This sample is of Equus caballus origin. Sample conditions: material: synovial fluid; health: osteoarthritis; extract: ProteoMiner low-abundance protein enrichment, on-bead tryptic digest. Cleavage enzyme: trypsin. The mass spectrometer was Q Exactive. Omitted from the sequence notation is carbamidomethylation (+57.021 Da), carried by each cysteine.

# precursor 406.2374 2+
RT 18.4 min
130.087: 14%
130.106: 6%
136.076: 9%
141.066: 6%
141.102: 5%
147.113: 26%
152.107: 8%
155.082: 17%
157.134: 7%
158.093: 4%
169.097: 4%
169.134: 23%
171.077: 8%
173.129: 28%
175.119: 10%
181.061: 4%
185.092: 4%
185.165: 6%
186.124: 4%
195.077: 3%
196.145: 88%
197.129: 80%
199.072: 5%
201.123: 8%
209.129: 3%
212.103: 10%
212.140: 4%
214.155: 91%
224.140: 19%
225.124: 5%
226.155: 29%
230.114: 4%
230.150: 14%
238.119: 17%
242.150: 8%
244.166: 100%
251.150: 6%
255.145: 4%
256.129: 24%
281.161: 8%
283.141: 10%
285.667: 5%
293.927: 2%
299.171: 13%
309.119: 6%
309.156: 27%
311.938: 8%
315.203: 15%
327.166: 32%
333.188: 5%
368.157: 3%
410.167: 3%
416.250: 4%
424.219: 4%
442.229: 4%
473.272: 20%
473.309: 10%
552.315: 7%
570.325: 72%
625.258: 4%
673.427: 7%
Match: QIPGTAPK
Conf.: firm, 99%
Close rivals: nothing close
Molecular formula: C36H62N10O11
Precursor mass error: +0.4 ppm
Bond coverage: 6 of 7
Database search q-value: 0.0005
Observed mass: 810.460 Da
Assigned peaks: 130.09 is y1-NH3 | 147.11 is y1 | 212.10 is int. GTA-H2O | 214.16 is a2 | 224.14 is b2-H2O | 225.12 is b2-NH3 | 226.16 is y2-H2O | 230.11 is int. GTA | 238.12 is int. PGT-H2O | 242.15 is b2 | 244.17 is y2 | 256.13 is int. PGT | 285.67 is y6++ | 315.20 is y3 | 327.17 is int. PGTA | 416.25 is y4 | 424.22 is int. PGTAP | 473.27 is y5 | 552.32 is y6-H2O | 570.33 is y6